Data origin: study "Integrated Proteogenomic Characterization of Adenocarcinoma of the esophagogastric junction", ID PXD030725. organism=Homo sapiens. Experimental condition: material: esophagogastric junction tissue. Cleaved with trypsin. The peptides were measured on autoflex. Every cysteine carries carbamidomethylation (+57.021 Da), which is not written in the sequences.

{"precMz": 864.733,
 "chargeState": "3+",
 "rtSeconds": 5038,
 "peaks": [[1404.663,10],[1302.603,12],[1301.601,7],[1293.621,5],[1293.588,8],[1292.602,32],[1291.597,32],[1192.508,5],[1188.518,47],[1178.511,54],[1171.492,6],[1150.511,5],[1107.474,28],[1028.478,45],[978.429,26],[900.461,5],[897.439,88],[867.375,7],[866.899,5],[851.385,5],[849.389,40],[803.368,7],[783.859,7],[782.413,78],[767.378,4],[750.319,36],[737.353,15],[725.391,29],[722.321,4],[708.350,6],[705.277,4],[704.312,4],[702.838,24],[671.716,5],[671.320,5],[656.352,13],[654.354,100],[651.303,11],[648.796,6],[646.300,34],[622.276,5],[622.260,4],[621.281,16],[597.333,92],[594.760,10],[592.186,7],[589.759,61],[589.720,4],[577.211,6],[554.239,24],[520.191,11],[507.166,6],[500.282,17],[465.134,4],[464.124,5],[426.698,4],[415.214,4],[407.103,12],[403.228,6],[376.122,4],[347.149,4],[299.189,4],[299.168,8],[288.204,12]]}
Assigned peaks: y10 = 1178.511, y10^2+ = 589.759, y11 +L = 1291.597, y11^2+ = 646.300, y11 M+1 = 1292.602
Possible sequences:
#1 EALSFEDGQPVQLEDGSMAYIHR (tentative, 60%)
Observed mass: 2591.177 Da